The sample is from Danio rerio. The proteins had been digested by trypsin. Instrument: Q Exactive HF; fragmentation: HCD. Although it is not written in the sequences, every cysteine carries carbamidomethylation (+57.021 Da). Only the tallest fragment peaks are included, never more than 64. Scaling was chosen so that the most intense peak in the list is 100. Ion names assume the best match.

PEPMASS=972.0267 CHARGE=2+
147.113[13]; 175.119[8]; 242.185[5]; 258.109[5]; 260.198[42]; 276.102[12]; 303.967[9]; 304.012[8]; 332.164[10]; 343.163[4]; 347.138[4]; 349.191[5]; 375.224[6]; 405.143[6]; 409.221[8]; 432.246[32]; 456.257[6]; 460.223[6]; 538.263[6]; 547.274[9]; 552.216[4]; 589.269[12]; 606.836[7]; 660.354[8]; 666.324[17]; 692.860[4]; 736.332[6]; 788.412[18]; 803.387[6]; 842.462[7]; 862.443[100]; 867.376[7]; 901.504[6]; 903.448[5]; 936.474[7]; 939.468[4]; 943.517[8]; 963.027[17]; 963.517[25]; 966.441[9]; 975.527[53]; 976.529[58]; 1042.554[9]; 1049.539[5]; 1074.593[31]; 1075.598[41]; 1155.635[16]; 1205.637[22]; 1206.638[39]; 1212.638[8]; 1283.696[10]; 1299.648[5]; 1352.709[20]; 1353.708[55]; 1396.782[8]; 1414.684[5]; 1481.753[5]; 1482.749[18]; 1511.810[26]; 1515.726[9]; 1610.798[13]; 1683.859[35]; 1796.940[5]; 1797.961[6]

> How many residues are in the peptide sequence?
It has 19 residues.

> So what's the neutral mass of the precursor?
In daltons, 1942.039, from (m/z − 1.00728) × 2.

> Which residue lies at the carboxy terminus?
Lysine [K].

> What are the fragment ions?
147.113 y1; 242.185 y2-H2O; 260.198 y2; 375.224 y3; 432.246 y4; 456.257 b4; 547.274 y5; 606.836 b12^2; 660.354 y6; 788.412 y8; 901.504 y9; 963.027 parent-H2O^2; 963.517 parent-NH3^2; 1042.554 b10; 1155.635 b11; 1283.696 b13; 1396.782 b14; 1511.810 b15; 1683.859 b17; 1796.940 b18

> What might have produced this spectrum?
  RGIESLSVEALGALDGDLK (0.99)

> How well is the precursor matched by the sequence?
Since the calculated m/z is 972.0258, the error works out to +0.9 ppm.

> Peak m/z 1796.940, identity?
Ion b18 is the peak at m/z 1796.940: the first 18 residues (RGIESLSVEALGALDGDL), charge 1+.